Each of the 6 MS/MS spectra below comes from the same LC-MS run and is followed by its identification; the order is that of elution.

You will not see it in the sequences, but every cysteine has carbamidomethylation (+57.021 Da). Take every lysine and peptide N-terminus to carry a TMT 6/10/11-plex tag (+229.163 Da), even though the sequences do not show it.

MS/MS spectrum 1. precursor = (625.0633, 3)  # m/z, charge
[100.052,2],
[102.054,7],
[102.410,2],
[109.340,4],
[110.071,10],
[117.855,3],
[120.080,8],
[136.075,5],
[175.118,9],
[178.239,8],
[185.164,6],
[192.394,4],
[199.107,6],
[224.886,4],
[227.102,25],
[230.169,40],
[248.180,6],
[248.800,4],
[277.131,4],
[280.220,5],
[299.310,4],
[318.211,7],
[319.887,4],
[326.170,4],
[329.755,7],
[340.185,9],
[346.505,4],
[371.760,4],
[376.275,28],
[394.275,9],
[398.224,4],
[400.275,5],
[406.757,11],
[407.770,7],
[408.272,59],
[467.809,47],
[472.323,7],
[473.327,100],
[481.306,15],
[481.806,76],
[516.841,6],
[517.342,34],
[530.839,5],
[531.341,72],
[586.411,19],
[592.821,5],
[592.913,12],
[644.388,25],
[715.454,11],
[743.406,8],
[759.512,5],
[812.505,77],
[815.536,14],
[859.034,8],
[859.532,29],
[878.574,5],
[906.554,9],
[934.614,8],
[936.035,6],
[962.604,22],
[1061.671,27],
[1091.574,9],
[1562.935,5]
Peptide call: KVEFVPELPK
Estimated confidence: 99%
Calculated mass: 1872.1693 Da | Precursor mass error: -0.7 ppm | Cleavages seen: 7 of 9 | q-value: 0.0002
Matched peaks: 102.054 (E immonium); 120.080 (F immonium); 199.107 (int(PE-CO)); 227.102 (int(PE)); 230.169 (intact tag); 326.170 (int(VPE)); 340.185 (int(PEL)); 376.275 (y1); 406.757 (y5(2+)); 408.272 (b3(2+)); 473.327 (y2); 481.806 (b4(2+)); 531.341 (b5(2+)); 586.411 (y3); 644.388 (b7(2+)); 715.454 (y4); 812.505 (y5); 815.536 (b3); 934.614 (a4); 962.604 (b4); 1061.671 (b5)

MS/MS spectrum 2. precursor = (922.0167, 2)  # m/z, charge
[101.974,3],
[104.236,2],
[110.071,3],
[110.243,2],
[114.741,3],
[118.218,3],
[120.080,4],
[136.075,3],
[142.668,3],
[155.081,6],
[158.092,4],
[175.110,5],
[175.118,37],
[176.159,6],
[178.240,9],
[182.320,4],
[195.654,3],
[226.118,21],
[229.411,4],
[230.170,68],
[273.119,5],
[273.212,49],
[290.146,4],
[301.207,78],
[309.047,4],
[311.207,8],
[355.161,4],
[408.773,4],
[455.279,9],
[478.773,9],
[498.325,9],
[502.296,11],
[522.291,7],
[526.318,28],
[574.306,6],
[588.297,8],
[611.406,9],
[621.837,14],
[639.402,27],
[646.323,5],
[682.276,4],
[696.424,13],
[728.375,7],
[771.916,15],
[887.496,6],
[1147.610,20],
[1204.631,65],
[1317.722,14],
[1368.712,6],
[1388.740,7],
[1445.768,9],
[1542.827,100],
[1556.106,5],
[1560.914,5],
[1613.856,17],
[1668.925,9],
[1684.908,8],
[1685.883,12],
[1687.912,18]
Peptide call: APGAIGPYSQAVLVDR
Estimated confidence: 99%
Calculated mass: 1842.0202 Da | Precursor mass error: -0.8 ppm | Cleavages seen: 10 of 15 | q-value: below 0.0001 | From protein: 2-iminobutanoate/2-iminopropanoate deaminase (A0ABI7YKF6)
Matched peaks: 136.075 (Y immonium); 155.081 (int(PG)); 158.092 (y1-NH3); 175.118 (y1); 226.118 (int(PGA)); 230.170 (intact tag); 273.119 (y2-NH3); 273.212 (a1); 290.146 (y2); 301.207 (b1); 455.279 (b3); 498.325 (a4); 502.296 (y4); 526.318 (b4); 574.306 (y10(2+)); 611.406 (a5); 639.402 (b5); 646.323 (int(PYSQAV)); 696.424 (b6); 771.916 (y15(2+)); 887.496 (y8); 1147.610 (y10); 1204.631 (y11); 1317.722 (y12); 1388.740 (y13); 1445.768 (y14); 1542.827 (y15); 1668.925 (b15)

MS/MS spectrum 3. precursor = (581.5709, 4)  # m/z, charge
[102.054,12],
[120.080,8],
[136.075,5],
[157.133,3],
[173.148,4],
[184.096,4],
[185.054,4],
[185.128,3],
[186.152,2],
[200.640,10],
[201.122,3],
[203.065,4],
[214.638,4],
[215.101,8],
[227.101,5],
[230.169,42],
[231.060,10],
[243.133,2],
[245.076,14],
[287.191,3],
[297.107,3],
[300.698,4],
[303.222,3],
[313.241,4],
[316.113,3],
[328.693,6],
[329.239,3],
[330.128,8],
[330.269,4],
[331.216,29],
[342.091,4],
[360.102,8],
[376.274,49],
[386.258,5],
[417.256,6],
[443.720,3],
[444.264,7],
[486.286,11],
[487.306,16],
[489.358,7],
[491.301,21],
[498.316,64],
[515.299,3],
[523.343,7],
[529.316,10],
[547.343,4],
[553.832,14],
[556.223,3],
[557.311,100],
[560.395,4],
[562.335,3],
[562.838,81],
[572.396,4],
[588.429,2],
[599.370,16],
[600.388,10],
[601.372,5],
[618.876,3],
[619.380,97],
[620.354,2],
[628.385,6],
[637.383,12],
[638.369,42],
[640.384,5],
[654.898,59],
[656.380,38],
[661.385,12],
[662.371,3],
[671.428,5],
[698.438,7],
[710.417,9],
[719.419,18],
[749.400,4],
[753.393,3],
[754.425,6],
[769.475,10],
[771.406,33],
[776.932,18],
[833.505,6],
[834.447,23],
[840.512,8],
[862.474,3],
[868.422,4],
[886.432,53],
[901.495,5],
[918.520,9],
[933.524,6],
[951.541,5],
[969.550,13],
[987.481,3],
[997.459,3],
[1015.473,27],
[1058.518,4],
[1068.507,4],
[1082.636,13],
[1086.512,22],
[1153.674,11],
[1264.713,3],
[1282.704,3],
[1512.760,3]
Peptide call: TPEVDDEALEKFDK
Estimated confidence: 99%
Calculated mass: 2322.2563 Da | Precursor mass error: -0.8 ppm | Cleavages seen: 12 of 13 | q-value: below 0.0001 | From protein: Beta-lactoglobulin (LGB, P02754)
Matched peaks: 102.054 (E immonium); 120.080 (F immonium); 157.133 (int(AL-CO)); 185.128 (int(AL)); 203.065 (int(DD-CO)); 215.101 (int(VD)); 227.101 (int(PE)); 230.169 (intact tag); 231.060 (int(DD)); 243.133 (int(LE)); 245.076 (int(DE)); 303.222 (a1); 316.113 (int(DEA)); 330.128 (int(VDD)); 331.216 (b1); 342.091 (int(DDE-H2O)); 360.102 (int(DDE)); 376.274 (y1); 487.306 (int(EK)); 491.301 (y2); 498.316 (y4(2+)); 529.316 (a3); 553.832 (y5-H2O(2+)); 556.223 (int(PEVDD)); 557.311 (b3); 562.838 (y5(2+)); 600.388 (int(LEK)); 619.380 (y6(2+)); 620.354 (y3-H2O); 628.385 (a4); 638.369 (y3); 654.898 (y7(2+)); 656.380 (b4); 671.428 (int(ALEK)); 710.417 (y8-H2O(2+)); 719.419 (y8(2+)); 749.400 (int(EKFD)); 753.393 (b5-H2O); 771.406 (b5); 776.932 (y9(2+)); 834.447 (y10(2+)); 868.422 (b6-H2O); 886.432 (b6); 987.481 (a7); 997.459 (b7-H2O); 1015.473 (b7); 1058.518 (a8); 1068.507 (b8-H2O); 1086.512 (b8)

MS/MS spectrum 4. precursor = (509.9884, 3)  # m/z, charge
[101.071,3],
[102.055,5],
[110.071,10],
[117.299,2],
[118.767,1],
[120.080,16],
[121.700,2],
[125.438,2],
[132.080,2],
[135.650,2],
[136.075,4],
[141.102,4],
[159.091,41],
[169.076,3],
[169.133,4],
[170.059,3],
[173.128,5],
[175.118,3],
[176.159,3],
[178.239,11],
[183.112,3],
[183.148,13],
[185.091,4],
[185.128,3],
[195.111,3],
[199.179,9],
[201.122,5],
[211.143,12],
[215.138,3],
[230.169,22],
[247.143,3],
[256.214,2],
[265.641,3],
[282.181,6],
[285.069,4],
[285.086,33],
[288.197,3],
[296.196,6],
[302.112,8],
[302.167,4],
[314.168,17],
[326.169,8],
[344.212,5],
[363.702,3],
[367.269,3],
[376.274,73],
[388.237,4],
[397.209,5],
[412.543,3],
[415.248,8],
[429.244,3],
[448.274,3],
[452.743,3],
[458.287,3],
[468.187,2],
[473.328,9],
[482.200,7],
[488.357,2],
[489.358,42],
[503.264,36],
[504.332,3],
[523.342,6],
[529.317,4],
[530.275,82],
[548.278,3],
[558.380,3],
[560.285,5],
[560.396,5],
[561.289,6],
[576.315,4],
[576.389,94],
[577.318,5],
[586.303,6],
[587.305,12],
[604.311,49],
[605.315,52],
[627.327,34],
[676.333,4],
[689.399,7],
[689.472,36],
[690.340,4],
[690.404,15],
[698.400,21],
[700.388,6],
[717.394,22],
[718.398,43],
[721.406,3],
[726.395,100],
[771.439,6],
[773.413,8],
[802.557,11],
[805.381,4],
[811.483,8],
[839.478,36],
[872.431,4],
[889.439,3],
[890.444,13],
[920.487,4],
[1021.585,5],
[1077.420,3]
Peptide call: NADPVLISLK
Estimated confidence: 99%
Calculated mass: 1526.9438 Da | Precursor mass error: -0.3 ppm | Cleavages seen: 9 of 9 | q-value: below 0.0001
Matched peaks: 173.128 (int(IS-CO)); 183.112 (int(IS-H2O)); 201.122 (int(IS)); 230.169 (intact tag); 344.212 (b1); 376.274 (y1); 415.248 (b2); 489.358 (y2); 530.275 (b3); 558.380 (y3-H2O); 576.389 (y3); 627.327 (b4); 689.472 (y4); 698.400 (a5); 726.395 (b5); 802.557 (y5); 811.483 (a6); 839.478 (b6); 1021.585 (b8-H2O)

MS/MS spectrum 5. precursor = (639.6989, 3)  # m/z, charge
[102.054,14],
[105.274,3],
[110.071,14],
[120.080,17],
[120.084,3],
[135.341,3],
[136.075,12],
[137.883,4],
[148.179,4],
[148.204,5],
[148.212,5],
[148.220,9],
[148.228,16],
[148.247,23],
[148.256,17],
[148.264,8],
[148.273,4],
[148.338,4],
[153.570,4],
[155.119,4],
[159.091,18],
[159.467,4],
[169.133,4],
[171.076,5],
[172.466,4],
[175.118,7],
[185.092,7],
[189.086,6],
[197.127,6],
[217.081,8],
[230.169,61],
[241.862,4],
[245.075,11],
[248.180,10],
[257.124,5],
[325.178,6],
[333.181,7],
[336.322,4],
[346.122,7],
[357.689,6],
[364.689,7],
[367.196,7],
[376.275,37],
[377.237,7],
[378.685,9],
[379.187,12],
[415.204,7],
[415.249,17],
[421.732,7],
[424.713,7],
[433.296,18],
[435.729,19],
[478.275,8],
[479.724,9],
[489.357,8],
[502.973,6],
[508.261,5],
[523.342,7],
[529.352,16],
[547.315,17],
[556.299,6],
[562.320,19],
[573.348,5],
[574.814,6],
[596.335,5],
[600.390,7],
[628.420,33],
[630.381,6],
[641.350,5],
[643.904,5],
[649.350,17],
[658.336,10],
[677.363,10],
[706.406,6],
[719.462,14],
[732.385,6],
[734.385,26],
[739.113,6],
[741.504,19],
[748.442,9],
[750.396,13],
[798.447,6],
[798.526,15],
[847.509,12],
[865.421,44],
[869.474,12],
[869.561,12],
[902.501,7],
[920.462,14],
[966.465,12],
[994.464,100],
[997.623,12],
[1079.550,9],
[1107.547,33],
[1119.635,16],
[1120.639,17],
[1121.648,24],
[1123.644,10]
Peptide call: VTVVLGAQWGDEGK
Estimated confidence: 99%
Calculated mass: 1916.0773 Da | Precursor mass error: -1.3 ppm | Cleavages seen: 10 of 13 | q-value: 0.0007
Matched peaks: 102.054 (E immonium); 159.091 (W immonium); 230.169 (intact tag); 376.275 (y1); 433.296 (y2); 529.352 (b3); 628.420 (b4); 677.363 (y4); 734.385 (y5); 741.504 (b5); 798.526 (b6); 869.561 (b7); 920.462 (y6); 997.623 (b8)

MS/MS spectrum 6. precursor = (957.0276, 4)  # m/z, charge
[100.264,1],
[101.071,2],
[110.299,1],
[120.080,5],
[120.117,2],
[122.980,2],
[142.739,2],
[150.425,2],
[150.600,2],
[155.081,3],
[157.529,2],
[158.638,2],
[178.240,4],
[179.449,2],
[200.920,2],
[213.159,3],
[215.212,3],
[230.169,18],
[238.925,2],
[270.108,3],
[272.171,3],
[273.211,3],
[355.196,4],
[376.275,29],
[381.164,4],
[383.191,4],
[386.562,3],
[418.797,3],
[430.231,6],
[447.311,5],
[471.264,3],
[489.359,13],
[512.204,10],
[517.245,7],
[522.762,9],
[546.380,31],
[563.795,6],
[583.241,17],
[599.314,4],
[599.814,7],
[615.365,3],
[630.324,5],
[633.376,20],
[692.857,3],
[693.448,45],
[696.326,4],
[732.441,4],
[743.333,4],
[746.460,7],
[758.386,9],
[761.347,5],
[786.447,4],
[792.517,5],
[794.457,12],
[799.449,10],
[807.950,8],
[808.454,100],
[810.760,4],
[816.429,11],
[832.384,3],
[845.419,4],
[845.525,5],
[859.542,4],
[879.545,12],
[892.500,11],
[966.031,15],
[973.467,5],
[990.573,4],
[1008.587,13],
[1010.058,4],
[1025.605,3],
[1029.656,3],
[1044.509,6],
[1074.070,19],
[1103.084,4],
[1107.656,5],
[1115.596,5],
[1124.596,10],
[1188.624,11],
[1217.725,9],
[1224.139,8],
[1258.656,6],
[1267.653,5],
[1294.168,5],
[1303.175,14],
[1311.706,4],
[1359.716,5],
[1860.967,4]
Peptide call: GDDLQSQALTKPAFSETQASALVESVFGLK
Estimated confidence: 99%
Calculated mass: 3824.0816 Da | Precursor mass error: -0.1 ppm | Cleavages seen: 24 of 29 | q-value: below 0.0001 | From protein: Hydroxylysine kinase (HYKK, A0ABI7XHB0)
Matched peaks: 101.071 (Q immonium); 120.080 (F immonium); 213.159 (int(LV)); 230.169 (intact tag); 376.275 (y1); 489.359 (y2); 517.245 (b3); 546.380 (y3); 630.324 (b4); 693.448 (y4); 758.386 (b5); 792.517 (y5); 799.449 (b11-H2O(2+)); 808.454 (b11(2+)); 845.419 (b6); 879.545 (y6); 892.500 (b13(2+)); 966.031 (b14(2+)); 973.467 (b7); 990.573 (y7-H2O); 1008.587 (y7); 1044.509 (b8); 1074.070 (b16(2+)); 1107.656 (y8); 1115.596 (b17-H2O(2+)); 1124.596 (b17(2+)); 1188.624 (b18(2+)); 1224.139 (b19(2+)); 1258.656 (b10); 1267.653 (b20(2+)); 1294.168 (b21-H2O(2+)); 1303.175 (b21(2+)); 1359.716 (b22(2+))

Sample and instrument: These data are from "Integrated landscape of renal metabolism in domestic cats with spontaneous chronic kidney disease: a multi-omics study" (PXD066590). The origin of the sample is Felis catus. Experimental condition: material: kidney cortex. The proteins underwent trypsin digestion. The instrument used was Orbitrap Fusion Lumos.